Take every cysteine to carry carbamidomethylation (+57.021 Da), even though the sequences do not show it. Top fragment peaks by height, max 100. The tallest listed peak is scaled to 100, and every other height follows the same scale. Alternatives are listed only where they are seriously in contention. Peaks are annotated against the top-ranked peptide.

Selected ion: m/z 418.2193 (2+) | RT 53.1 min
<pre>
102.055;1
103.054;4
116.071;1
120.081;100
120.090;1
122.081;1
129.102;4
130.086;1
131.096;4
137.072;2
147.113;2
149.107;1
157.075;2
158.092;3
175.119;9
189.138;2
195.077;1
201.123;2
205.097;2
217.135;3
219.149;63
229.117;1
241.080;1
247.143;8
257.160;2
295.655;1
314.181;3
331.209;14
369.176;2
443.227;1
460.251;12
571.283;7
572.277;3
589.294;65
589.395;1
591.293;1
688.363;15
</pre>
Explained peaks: 175.119 is y1, 331.209 is y3, 460.251 is y4, 589.294 is y5, 688.363 is y6, 247.143 is b2, 158.092 is y1-NH3, 257.160 is y2-NH3, 314.181 is y3-NH3, 443.227 is y4-NH3, 571.283 is y5-H2O, 219.149 is a2, 201.123 is internal-VE-CO, 229.117 is internal-VE, 102.055 is imm. E, 120.081 is imm. F
What it could be:
* FVEEGVR (firm)
Calculated mass: 834.4236 Da; Precursor error: +0.6 ppm; Matched intensity: 88%; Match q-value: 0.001; Protein's organism: Physcomitrium patens; Neutral mass: 834.424 Da; Order not shown by the fragments: G5-V6

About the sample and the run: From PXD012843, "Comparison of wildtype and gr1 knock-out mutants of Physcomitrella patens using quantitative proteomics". The sample comes from Physcomitrium patens. Sample details: material: protonema; treatment: low light; mixed genotypes: wild type background (plastid roGFP2 sensor line) and gr1 knockout. Cleavage enzyme: trypsin. MS/MS on Q Exactive, fragmentation by HCD.